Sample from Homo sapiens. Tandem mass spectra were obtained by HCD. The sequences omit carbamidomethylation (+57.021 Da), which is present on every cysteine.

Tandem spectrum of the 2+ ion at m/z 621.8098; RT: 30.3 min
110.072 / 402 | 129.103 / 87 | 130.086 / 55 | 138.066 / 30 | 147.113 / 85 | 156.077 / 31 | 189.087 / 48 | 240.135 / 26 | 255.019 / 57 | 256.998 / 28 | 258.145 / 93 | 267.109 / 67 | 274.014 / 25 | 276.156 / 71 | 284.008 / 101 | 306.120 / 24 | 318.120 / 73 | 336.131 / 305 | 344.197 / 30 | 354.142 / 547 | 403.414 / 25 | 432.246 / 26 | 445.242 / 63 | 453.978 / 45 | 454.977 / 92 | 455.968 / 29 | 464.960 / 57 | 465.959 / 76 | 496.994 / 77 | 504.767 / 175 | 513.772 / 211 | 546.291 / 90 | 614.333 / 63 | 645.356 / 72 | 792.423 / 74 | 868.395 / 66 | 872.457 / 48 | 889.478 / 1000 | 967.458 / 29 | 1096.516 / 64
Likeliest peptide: SEHPFVNGVEK (confidence 99%)
Calculated mass: 1241.6041 Da; Precursor error: +0.8 ppm; Explained intensity: 83%; From protein: Cerebellar degeneration-related protein 2 (CDR2, Q01850); Protein's organism: Homo sapiens; Observed mass: 1241.605 Da
Ion assignments:
imm H: 110.072
y1-H2O: 129.103
y1-NH3: 130.086
y1: 147.113
a2: 189.087
y2-H2O: 258.145
int(EH): 267.109
y2: 276.156
b3-H2O: 336.131
int(PFV): 344.197
b3: 354.142
y4: 432.246
y8^2: 445.242
y9-H2O^2: 504.767
y9^2: 513.772
y5: 546.291
int(PFVNGV): 614.333
y6: 645.356
y7: 792.423
b8: 868.395
y8-NH3: 872.457
y8: 889.478
b9: 967.458
b10: 1096.516